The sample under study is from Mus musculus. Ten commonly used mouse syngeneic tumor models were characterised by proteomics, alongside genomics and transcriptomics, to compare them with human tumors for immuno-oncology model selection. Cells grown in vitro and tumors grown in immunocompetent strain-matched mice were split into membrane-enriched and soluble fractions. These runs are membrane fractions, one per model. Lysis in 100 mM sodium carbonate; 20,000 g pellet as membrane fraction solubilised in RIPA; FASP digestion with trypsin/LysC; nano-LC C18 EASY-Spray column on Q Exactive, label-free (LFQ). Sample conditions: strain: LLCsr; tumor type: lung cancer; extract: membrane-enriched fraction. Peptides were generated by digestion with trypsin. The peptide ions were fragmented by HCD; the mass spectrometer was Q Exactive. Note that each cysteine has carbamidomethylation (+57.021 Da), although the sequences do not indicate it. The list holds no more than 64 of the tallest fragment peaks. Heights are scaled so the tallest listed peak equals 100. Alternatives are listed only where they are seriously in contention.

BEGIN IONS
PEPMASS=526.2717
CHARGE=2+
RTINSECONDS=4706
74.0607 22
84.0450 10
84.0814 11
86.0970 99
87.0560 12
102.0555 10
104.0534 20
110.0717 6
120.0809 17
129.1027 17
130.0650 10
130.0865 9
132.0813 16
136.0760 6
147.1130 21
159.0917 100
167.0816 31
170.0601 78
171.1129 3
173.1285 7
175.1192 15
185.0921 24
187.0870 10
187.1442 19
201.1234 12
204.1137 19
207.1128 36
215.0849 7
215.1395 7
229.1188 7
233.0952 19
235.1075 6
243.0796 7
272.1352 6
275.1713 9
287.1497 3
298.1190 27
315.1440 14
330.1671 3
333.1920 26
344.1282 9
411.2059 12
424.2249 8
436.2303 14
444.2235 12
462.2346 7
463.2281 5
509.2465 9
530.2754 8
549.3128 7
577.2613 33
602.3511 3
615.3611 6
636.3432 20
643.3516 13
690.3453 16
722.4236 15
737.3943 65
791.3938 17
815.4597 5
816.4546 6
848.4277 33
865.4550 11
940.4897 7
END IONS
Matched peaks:
- 175.1192: y1
- 436.2303: y3
- 549.3128: y4
- 636.3432: y5
- 737.3943: y6
- 865.4550: y7
- 315.1440: b2
- 272.1352: y2-NH3
- 848.4277: y7-NH3
- 424.2249: y7-H2O 2+
- 298.1190: b2-NH3
- 287.1497: a2
- 462.2346: int(SIFN)
- 74.0607: imm. T
- 84.0450: imm. Q-NH3
- 86.0970: imm. L/I
- 87.0560: imm. N
- 120.0809: imm. F
- 159.0917: imm. W
Best match: WQTSIFNR
P(correct): 99%
PTMs: none
Elemental formula: C48H70N14O13
Explained intensity: 44%
Bond coverage: 6 of 7
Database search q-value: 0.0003
From protein: Membrane-bound transcription factor site-2 protease (Mbtps2, Q8CHX6)
Residues: 52-59
Organism: Mus musculus
Neutral mass: 1050.529 Da
Order not fixed by the main ion series: F6-N7